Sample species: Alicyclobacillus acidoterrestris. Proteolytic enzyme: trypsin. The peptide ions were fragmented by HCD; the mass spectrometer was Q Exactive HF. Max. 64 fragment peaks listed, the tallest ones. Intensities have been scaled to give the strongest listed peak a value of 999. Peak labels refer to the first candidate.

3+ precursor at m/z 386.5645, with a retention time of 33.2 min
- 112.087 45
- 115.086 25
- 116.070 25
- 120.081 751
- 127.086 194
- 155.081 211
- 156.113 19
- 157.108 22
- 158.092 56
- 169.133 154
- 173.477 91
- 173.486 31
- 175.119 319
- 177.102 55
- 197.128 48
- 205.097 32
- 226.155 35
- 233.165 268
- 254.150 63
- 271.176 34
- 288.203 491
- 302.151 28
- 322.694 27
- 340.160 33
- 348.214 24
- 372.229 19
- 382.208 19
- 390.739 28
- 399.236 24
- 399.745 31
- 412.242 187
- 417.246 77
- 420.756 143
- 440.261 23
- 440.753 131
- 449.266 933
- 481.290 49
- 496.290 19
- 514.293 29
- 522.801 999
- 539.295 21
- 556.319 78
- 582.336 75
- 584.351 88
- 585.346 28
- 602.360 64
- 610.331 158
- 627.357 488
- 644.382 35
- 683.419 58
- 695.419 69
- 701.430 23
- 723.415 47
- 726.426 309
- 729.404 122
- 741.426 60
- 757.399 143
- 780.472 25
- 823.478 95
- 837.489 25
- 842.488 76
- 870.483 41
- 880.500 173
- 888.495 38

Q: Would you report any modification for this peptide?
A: No modifications to list.

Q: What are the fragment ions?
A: 112.087 -> Imm-R-NH3 | 120.081 -> Imm-F | 127.086 -> internal-GP-CO | 155.081 -> internal-GP | 157.108 -> y1-H2O | 158.092 -> y1-NH3 | 169.133 -> internal-PV-CO | 175.119 -> y1 | 177.102 -> internal-FG-CO | 197.128 -> internal-PV | 205.097 -> internal-FG | 233.165 -> a2 | 254.150 -> internal-GPV | 271.176 -> y2-NH3 | 288.203 -> y2 | 302.151 -> internal-FGP | 322.694 -> y5++ | 372.229 -> y6++ | 399.236 -> y3-H2O | 412.242 -> y7-NH3++ | 417.246 -> y3 | 420.756 -> y7++ | 440.261 -> y8-H2O++ | 440.753 -> y8-NH3++ | 449.266 -> y8++ | 496.290 -> b5-H2O | 522.801 -> y9++ | 556.319 -> y4-NH3 | 627.357 -> y5-NH3 | 644.382 -> y5 | 726.426 -> y6-NH3 | 823.478 -> y7-NH3 | 842.488 -> a8 | 870.483 -> b8 | 880.500 -> y8-NH3

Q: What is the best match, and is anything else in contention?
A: IFGPVARELR
Confidence: confident, 99%

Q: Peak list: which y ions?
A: y1, y2, y3, y5, y6, y7, y8 and y9.